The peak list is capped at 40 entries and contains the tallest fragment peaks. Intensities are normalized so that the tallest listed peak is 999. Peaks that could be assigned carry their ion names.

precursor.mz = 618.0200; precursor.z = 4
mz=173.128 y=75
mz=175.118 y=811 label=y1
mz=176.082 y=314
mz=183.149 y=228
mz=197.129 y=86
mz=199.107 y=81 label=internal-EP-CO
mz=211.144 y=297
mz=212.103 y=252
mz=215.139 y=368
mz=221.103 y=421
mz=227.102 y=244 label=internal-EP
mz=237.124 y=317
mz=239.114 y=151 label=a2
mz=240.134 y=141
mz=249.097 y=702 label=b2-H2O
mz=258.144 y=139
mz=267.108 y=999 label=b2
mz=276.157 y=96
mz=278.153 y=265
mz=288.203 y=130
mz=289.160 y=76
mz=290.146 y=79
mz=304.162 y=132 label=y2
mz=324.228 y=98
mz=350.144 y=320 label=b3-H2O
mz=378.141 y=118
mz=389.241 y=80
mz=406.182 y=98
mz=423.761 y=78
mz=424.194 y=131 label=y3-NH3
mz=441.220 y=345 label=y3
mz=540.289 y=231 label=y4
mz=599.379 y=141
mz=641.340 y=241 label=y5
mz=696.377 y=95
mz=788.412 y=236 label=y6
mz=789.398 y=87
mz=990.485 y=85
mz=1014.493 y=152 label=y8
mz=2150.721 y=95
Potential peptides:
* EHTYGQ[Deamidated]AGSQHEEPEFTVHER (prob. 0.40)
* EHTYGQAGSQ[Deamidated]HEEPEFTVHER (prob. 0.40)
* EHTYGQAGSQHEEPEFTVHER selected as M+1 (prob. 0.10)
From protein: Filaggrin-2 (FLG2, Q5D862) | Location: 1596-1616 | Organism: Homo sapiens | Precursor neutral mass: 2468.051 Da

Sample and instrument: Sample: Homo sapiens. Experimental condition: material: urinary exosomes. For digestion, trypsin was used. Fragmented by HCD.